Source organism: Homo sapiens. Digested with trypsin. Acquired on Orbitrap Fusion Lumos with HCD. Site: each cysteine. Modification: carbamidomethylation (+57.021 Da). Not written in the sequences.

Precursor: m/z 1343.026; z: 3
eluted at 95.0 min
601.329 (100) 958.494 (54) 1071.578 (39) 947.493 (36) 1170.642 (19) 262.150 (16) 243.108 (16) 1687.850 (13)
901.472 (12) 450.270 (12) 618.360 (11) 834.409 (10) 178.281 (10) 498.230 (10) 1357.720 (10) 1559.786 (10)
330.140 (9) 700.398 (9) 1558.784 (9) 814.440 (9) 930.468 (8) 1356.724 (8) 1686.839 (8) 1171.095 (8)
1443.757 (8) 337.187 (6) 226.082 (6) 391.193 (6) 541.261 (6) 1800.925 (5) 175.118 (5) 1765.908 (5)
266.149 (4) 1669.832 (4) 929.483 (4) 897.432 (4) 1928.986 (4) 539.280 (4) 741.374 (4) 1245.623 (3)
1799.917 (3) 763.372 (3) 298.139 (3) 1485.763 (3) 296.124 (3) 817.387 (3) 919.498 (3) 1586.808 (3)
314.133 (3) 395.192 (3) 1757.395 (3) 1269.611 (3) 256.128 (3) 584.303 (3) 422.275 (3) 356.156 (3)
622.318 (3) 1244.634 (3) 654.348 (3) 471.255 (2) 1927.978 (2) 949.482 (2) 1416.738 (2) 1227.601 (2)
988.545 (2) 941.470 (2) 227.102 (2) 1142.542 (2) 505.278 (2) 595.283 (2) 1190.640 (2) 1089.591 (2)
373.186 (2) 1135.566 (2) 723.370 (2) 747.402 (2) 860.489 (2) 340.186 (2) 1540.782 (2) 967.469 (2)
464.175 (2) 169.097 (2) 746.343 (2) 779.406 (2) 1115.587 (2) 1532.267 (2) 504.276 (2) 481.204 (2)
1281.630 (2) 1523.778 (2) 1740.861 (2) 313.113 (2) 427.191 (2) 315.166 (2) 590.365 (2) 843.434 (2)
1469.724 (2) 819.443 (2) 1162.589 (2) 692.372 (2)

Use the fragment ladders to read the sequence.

Charge 3+ and m/z 1343.026 put the neutral mass of the precursor at 4026.056 Da.

Take water plus a proton (19.018) as the start and read the y series from the C-terminus:
y1 175.118: +156.100 = R
y2 262.150: +87.032 = S
y3 391.193: +129.043 = E
y4 504.276: +113.083 = L/I
y5 601.329: +97.053 = P
y6 700.398: +99.069 = V
y7 814.440: +114.042 = N
y8 901.472: +87.032 = S
y9 958.494: +57.022 = G
y10 1071.578: +113.084 = L/I
y11 1170.642: +99.064 = V
y12 1356.724: +186.082 = W
y13 1443.757: +87.033 = S
y14 1558.784: +115.027 = D
y15 1686.839: +128.055 = Q
y16 1799.917: +113.078 = L/I
y17 1927.978: +128.061 = Q
Between the last y ion and the whole peptide (MH+): 2099.09 = a gap of unknown composition

b fragments, read from the N-terminus, starting with one proton (1.007):
b2 243.108: +242.101 = a gap that may be N + Q (this step gives no order)
b3 330.140: +87.032 = S
b4 427.191: +97.051 = P
b5 498.230: +71.039 = A
b6 595.283: +97.053 = P
b8 763.372: +168.089 = a gap that may be A + P (this step gives no order)
b9 834.409: +71.037 = A
b10 947.493: +113.084 = L/I
b12 1115.587: +168.094 = a gap that may be A + P (this step gives no order)
b13 1244.634: +129.047 = E
b14 1357.720: +113.086 = L/I
b15 1485.763: +128.043 = Q
b16 1586.808: +101.045 = T
b17 1687.850: +101.042 = T

The complement of y 1927.978 lies 412.24 from b 1687.850: a gap of unknown composition

Together the steps give [242.101 Da]SPAP[168.089 Da]AL[168.094 Da]ELQTT[412.24 Da]QLQDSWVLGSNVPLESR, with each open stretch written as its mass. L is written for L/I.

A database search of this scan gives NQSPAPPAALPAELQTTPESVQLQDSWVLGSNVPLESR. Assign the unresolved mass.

242.101 = NQ (calculated 242.102)
168.089 = PA (calculated 168.090)
168.094 = PA (calculated 168.090)
412.24 = PESV (calculated 412.196)
Its calculated mass is 4026.033 Da, and the precursor gives 4026.056.

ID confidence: 0.99
Interpreted peaks: 175.118: y1+, 262.150: y2+, 391.193: y3+, 504.276: y4+, 601.329: y5+, 700.398: y6+, 814.440: y7+, 901.472: y8+, 958.494: y9+, 1071.578: y10+, 1170.642: y11+, 1356.724: y12+, 1443.757: y13+, 1558.784: y14+, 1686.839: y15+, 1799.917: y16+, 1927.978: y17+, 1540.782: y28++, 1800.925: y34++, 243.108: b2+, 330.140: b3+, 427.191: b4+, 498.230: b5+, 595.283: b6+, 763.372: b8+, 834.409: b9+, 947.493: b10+, 1115.587: b12+, 1244.634: b13+, 1357.720: b14+, 1485.763: b15+, 1586.808: b16+, 1687.850: b17+, 373.186: y3-H2O+, 584.303: y5-NH3+, 941.470: y9-NH3+, 1532.267: y28-NH3++, 226.082: b2-NH3+, 313.113: b3-NH3+, 481.204: b5-NH3+, 746.343: b8-NH3+, 817.387: b9-NH3+, 929.483: b10-H2O+, 930.468: b10-NH3+, 1227.601: b13-NH3+, 919.498: a10+, 169.097: int PA, 227.102: int PE, 256.128: int SPA, 266.149: int PAP, 296.124: int PES-H2O, 298.139: int PAE, 314.133: int PES, 315.166: int SVQ, 337.187: int APPA, 340.186: int PLE, 450.270: int PPAAL, 505.278: int PAPPAA, 539.280: int PAELQ, 541.261: int PESVQ, 654.348: int PESVQL, 1559.786: y14+ isotope, 1928.986: y17+ isotope